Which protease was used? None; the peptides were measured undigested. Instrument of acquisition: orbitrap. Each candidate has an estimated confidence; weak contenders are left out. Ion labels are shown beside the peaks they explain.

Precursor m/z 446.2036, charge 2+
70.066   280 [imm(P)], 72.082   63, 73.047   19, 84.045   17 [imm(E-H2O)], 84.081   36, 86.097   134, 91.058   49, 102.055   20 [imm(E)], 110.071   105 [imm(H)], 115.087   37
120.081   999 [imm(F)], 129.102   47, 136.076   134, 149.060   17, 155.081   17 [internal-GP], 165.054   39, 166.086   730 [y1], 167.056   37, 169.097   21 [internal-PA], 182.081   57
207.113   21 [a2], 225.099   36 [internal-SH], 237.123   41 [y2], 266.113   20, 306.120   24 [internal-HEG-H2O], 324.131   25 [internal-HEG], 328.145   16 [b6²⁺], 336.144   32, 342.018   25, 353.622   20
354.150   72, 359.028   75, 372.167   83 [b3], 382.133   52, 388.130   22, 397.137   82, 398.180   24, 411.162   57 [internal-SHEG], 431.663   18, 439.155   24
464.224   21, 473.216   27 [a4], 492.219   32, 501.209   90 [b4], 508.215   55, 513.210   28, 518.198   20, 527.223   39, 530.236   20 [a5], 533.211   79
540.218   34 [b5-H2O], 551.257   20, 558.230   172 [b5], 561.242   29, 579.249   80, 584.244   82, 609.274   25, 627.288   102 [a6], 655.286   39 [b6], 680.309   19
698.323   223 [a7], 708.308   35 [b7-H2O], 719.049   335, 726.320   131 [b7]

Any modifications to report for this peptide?
No modifications to list.

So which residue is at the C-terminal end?
Phenylalanine, F.

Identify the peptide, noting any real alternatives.
FSHEGPAF [very high, 99%]

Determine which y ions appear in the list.
y1 and y2.

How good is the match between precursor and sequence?
Compared with the calculated m/z (446.2034), the error amounts to +0.4 ppm.